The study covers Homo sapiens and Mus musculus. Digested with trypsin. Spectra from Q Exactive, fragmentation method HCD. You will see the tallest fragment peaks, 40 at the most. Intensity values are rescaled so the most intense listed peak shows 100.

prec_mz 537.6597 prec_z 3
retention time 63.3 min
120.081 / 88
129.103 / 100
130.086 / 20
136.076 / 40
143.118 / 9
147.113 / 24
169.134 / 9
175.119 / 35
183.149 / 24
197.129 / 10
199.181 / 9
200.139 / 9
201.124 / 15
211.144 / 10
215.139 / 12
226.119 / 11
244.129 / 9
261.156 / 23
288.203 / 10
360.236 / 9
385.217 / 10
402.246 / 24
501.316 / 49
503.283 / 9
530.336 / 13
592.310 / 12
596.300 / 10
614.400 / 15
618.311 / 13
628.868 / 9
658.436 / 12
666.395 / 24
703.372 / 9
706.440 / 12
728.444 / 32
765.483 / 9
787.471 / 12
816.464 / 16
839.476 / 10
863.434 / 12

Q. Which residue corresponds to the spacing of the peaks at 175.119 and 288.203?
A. It works out to 113.084, which fits leucine or isoleucine (L/I) (residue mass 113.084).

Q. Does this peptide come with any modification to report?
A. No, nothing to report.

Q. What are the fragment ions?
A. {"175.119": "y1", "288.203": "y2", "402.246": "y3", "501.316": "y4", "614.400": "y5", "728.444": "y6", "215.139": "b2", "385.217": "y3-NH3", "839.476": "y7-NH3", "197.129": "b2-H2O"}

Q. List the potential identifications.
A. LTKIEGLQNLVNLR (prob. 0.99)

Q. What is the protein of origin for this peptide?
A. Protein phosphatase 1 regulatory subunit 7 (PPP1R7, Q15435, Homo sapiens), residues 242 to 255.

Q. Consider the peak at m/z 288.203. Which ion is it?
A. You are looking at y2 at m/z 288.203, which corresponds to the last 2 residues (LR), charge 1+.

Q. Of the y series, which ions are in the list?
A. y1, y2, y3, y4, y5 and y6.